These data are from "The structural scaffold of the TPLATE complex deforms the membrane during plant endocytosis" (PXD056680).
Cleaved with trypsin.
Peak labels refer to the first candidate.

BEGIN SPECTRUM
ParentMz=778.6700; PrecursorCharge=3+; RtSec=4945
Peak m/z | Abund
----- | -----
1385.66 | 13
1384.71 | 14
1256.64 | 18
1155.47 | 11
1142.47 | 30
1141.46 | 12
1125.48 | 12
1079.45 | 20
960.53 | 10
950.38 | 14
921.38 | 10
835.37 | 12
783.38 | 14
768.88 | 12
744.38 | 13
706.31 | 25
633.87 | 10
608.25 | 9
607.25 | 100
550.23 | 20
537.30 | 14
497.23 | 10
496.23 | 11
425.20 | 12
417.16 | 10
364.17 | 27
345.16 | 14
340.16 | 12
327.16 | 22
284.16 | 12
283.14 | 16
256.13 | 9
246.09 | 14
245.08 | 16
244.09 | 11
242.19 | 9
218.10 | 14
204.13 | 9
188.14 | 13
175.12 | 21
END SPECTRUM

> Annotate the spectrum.
y2+ +GK (204.13); y3+ +C(cam) (364.17); y5+ +GE (550.23); y6+ +G (607.25); y7+ +V (706.31); y9+ +DE (950.38); b2+ +NM (246.09); b3+ +V (345.16); b8+ (783.38); b11+ +DDE (1142.47); a2+ (218.10); int. GGE (244.09); int. DE (245.08); int. PGQ (283.14); int. GPGQ (340.16); int. PGQVD (497.23)

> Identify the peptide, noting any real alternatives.
NMVGPGQVDDELEDEVGGEC(cam)GK [0.99]

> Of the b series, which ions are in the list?
b2, b3, b8 and b11.

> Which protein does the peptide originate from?
DNA-damage-repair/toleration protein 111 (DRT111, P42698), residues 289 to 310 (other genes whose proteins hold it: 2).

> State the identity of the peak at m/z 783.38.
Assignment for m/z 783.38: b8+, i.e. the first 8 residues (NMVGPGQV), charge 1+.

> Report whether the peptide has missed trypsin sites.
The peptide contains none.